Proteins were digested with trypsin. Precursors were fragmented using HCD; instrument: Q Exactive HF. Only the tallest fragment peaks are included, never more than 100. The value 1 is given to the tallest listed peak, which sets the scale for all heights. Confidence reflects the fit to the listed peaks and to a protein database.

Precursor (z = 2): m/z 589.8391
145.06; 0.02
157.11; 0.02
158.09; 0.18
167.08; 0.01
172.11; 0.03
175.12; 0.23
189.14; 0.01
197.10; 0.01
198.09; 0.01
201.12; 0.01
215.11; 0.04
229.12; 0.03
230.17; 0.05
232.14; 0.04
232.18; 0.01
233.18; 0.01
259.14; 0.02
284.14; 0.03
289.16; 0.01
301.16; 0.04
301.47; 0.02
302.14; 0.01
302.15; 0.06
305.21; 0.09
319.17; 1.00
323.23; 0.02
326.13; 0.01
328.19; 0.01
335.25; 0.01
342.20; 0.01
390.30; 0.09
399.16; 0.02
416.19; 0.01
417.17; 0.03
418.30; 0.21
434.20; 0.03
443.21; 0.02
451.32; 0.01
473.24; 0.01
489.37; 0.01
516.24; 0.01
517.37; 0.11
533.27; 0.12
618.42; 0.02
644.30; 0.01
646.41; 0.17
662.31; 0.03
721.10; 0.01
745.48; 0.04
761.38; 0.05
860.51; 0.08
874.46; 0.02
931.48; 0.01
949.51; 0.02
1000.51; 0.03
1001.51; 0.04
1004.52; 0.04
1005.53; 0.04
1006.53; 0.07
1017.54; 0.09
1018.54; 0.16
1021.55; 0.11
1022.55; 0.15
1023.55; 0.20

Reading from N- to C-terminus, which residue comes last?
It is arginine (R).

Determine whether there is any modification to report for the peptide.
Yes. The peptide carries the following: a TMTpro tag on the N-terminus.

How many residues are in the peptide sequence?
Its length is 8 residues.

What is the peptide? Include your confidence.
[TMTpro]-LVEVDSGR
ID confidence: 99%

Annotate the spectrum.
SG internal 145.06
y1-H2O 157.11
y1-NH3 158.09
y1 175.12
VE-CO internal 201.12
y2-NH3 215.11
VE internal 229.12
y2 232.14
y3-H2O 301.16
VDS internal 302.14
y3-NH3 302.15
whole tag 305.21
y3 319.17
VEV internal 328.19
a1 390.30
y4-H2O 416.19
y4-NH3 417.17
b1 418.30
y4 434.20
VEVD internal 443.21
a2 489.37
y5-NH3 516.24
b2 517.37
y5 533.27
a3 618.42
y6-H2O 644.30
b3 646.41
y6 662.31
b4 745.48
y7 761.38
b5 860.51

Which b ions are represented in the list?
b1, b2, b3, b4 and b5.

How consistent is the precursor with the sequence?
Calculated m/z 589.8386 implies an error of +0.8 ppm.

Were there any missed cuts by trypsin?
The peptide contains none.